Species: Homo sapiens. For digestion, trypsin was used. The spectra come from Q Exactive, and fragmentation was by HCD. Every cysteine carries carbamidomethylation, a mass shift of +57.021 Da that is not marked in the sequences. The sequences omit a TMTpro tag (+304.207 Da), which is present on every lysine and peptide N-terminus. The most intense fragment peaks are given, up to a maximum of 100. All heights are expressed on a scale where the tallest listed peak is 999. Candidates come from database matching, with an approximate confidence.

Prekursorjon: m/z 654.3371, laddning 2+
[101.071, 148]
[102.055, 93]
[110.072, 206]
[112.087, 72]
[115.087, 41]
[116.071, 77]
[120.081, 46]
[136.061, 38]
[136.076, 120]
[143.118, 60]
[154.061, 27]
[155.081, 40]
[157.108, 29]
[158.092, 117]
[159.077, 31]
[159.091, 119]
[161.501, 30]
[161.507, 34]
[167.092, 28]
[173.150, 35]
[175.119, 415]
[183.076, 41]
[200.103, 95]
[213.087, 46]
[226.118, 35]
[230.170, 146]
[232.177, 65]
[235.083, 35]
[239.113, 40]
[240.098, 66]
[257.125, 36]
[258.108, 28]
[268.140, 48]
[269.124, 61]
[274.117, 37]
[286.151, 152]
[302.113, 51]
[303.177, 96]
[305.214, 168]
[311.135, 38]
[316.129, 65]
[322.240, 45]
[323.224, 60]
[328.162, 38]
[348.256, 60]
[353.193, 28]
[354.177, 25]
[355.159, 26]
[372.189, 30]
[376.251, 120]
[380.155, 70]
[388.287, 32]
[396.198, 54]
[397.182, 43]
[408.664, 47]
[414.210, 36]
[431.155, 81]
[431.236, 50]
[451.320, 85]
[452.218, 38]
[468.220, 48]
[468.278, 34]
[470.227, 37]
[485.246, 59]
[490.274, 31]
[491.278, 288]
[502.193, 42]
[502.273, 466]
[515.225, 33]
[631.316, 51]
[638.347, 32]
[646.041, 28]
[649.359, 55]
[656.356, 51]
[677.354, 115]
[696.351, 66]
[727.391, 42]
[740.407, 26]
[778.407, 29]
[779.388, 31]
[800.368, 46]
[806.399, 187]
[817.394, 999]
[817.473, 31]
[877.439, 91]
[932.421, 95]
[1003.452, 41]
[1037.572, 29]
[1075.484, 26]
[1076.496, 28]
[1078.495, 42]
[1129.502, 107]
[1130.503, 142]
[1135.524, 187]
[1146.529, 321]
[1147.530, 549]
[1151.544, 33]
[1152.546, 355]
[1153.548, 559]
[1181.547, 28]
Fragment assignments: 175.12 y1 +R, 303.18 y2 +Q, 431.24 y3 +Q, 502.27 y4 +A, 631.32 y5 +E, 817.39 y6 +W, 932.42 y7 +N[+0.9840], 376.25 b1 +A, 491.28 b2 +N[+0.9840], 677.35 b3 +W, 806.40 b4 +E, 877.44 b5 +A, 157.11 y1-18, 158.09 y1-17, 286.15 y2-17, 414.21 y3-17, 485.25 y4-17, 800.37 y6-17, 348.26 a1, 649.36 a3, 778.41 a4, 328.16 int AQQ, 431.16 int N[+0.9840]WE, 502.19 int N[+0.9840]WEA, 515.23 int WEAQ, 101.07 imm(Q), 102.06 imm(E), 112.09 imm(R-17), 159.09 imm(W), 305.21 cleaved tag
Best candidate: AN[+0.9840]WEAQQR
Assignment confidence: confident
Precursor error: +0.5 ppm | Share of listed intensity explained: 45% | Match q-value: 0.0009 | Order taken from the database: none